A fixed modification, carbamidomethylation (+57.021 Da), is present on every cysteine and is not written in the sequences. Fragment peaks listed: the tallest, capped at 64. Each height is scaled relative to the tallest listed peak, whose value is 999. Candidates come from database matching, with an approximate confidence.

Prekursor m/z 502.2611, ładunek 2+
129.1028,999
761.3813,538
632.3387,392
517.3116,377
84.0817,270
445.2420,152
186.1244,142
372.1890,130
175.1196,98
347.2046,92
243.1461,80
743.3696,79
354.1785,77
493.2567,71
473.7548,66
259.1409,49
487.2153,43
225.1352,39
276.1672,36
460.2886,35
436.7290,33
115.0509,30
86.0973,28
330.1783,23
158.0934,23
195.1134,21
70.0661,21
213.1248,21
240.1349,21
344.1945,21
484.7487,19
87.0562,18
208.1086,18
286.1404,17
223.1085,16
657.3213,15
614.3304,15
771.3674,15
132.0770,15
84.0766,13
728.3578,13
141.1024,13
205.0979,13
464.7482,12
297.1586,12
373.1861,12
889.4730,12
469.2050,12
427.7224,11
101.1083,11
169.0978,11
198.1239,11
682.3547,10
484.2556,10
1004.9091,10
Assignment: GGKEDGLATR
Assignment confidence: 0.99
PTMs: none
Theoretical neutral mass: 1002.5094 Da
Precursor mass error: -1.8 ppm
Explained intensity: 70%
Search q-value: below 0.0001
Protein match: rRNA 2'-O-methyltransferase fibrillarin (FUG_LOCUS512013, A0A2H3HP16)
Position in protein: 97-106
Species: Gibberella zeae
Measured neutral mass: 1002.508 Da
Residues whose order the peaks leave open: none
Peak assignments:
84.0817,K-NH3 immonium
86.0973,L/I immonium
87.0562,a2
101.1083,K immonium
115.0509,b2
158.0934,y1-NH3
175.1196,y1
186.1244,internal GK
225.1352,b3-H2O
243.1461,b3
259.1409,y2-NH3
276.1672,y2
286.1404,internal DGL
330.1783,y3-NH3
344.1945,a4
347.2046,y3
354.1785,b4-H2O
372.1890,b4
436.7290,y8-NH3^2+
445.2420,y8^2+
460.2886,y4
464.7482,y9-H2O^2+
469.2050,b5-H2O
473.7548,y9^2+
487.2153,b5
493.2567,precursor-H2O^2+
517.3116,y5
614.3304,y6-H2O
632.3387,y6
657.3213,b7
728.3578,b8
743.3696,y7-H2O
761.3813,y7
889.4730,y8

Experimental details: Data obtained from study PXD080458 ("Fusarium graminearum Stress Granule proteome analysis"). This one is from Fusarium graminearum. The sample: extract: stress granule-enriched fraction. The enzyme used for digestion was trypsin. Mass spectrometer used: Q Exactive.